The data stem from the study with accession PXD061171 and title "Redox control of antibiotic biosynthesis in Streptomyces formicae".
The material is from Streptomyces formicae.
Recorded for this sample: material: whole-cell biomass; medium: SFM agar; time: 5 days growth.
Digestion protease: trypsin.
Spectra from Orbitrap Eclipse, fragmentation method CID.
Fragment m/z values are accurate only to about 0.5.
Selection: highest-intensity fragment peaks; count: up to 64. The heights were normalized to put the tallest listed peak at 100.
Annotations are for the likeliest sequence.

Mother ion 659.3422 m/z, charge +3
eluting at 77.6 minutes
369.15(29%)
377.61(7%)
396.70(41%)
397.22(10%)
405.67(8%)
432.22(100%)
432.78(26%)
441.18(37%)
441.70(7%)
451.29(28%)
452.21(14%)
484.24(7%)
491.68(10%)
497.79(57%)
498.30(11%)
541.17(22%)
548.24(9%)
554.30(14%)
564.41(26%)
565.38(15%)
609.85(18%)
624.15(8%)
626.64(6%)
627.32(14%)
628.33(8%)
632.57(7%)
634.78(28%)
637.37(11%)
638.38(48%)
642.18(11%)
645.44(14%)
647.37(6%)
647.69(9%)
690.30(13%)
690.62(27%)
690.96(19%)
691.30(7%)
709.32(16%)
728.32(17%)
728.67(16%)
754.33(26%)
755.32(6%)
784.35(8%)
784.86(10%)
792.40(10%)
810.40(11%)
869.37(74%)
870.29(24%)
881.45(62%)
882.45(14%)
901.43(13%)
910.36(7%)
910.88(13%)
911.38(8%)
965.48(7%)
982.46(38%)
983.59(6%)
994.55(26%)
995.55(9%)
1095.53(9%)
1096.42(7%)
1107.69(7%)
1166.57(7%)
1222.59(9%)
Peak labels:
369.15 → y3
484.24 → y4
541.17 → y5
754.33 → y7
377.61 → y7^2+
869.37 → y8
982.46 → y9
491.68 → y9^2+
1095.53 → y10
548.24 → y10^2+
1166.57 → y11
634.78 → y12^2+
638.38 → b3
709.32 → b4
810.40 → b5
881.45 → b6
994.55 → b7
497.79 → b7^2+
1107.69 → b8
554.30 → b8^2+
1222.59 → b9
901.43 → b15^2+
965.48 → y9-NH3
792.40 → b5-H2O
755.32 → y7 13C
870.29 → y8 13C
882.45 → b6 13C
983.59 → y9 13C
995.55 → b7 13C
1096.42 → y10 13C
Proposed sequence: [+304.2071]-FGEATALLDVNGDGHR
Estimated confidence: 0.99
Modified residues: a TMTpro tag on the N-terminus
Elemental formula: C79[13C]7H135N23[15N]2O28
Theoretical neutral mass: 1975.0084 Da
Precursor error: -1.8 ppm
Cleavages seen: 11 of 15
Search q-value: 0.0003
Organism: Streptomyces formicae
Residues whose order the peaks leave open: F1-E3, V10-N11, G14-H15